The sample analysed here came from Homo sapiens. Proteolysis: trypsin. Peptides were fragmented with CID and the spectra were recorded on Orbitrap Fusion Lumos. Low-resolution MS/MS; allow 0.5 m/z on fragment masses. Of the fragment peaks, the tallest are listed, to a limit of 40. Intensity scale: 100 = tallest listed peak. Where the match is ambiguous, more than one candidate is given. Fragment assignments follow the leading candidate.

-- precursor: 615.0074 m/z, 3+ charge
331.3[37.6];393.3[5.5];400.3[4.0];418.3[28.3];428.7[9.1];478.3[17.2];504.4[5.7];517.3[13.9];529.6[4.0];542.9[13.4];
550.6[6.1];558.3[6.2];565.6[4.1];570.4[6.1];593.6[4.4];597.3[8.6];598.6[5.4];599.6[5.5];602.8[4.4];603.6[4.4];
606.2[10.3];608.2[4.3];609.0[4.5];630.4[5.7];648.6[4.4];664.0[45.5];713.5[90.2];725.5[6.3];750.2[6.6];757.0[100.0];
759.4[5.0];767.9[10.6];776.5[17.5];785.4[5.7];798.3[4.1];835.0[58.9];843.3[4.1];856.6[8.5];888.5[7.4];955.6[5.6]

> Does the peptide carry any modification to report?
Yes, it carries a TMT 6/10/11-plex tag on the N-terminus.

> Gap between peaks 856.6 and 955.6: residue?
For a gap of 99.0, the match is valine (V), with residue mass 99.1.

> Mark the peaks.
331.3 [y3], 400.3 [y4-H2O], 418.3 [y4], 428.7 [b8²⁺], 478.3 [b9²⁺], 517.3 [y5], 542.9 [b10²⁺], 565.6 [y11²⁺], 630.4 [y6], 664.0 [b12²⁺], 713.5 [b13²⁺], 757.0 [b14²⁺], 759.4 [y7], 776.5 [b15-H2O²⁺], 835.0 [b16²⁺], 856.6 [b8], 888.5 [y8], 955.6 [b9]

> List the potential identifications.
(+229.16)-VGGEAAAAVEELVSGVR - 99%